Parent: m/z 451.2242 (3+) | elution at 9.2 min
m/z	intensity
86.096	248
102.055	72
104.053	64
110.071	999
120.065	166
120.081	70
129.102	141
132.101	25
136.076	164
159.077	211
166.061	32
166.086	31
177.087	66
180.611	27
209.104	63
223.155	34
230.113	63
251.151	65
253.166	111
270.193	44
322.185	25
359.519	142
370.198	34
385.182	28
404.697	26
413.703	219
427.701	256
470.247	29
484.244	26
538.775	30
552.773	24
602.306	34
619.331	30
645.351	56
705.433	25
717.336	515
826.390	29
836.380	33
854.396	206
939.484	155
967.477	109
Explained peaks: 110.07 (H immonium), 717.34 (b7), 427.70 (b8^2), 86.10 (L/I immonium), 159.08 (y2-18), 854.40 (b8), 120.07 (y1), 939.48 (a9), 253.17 (b2-17), 967.48 (b9), 102.06 (y1-18), 177.09 (y2), 251.15 (int. HI), 104.05 (M immonium), 209.10 (int. HA), 230.11 (y3-18), 270.19 (b2), 223.16 (int. HI-28), 602.31 (b6), 836.38 (b8-18), 385.18 (y4), 484.24 (b9^2), 552.77 (b10^2)
Interpretation: LRMSGGDHIHAGT - firm, 99%
Modified residues: none; Molecular formula: C55H90N20O18S; Calculated mass: 1350.6463 Da; Matched intensity: 76%; Bond coverage: 8 of 12; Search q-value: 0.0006; Observed mass: 1350.651 Da; Residues whose order the peaks leave open: L1-R2, M3-G6

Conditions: Derived from Medicago x varia. Protease: none.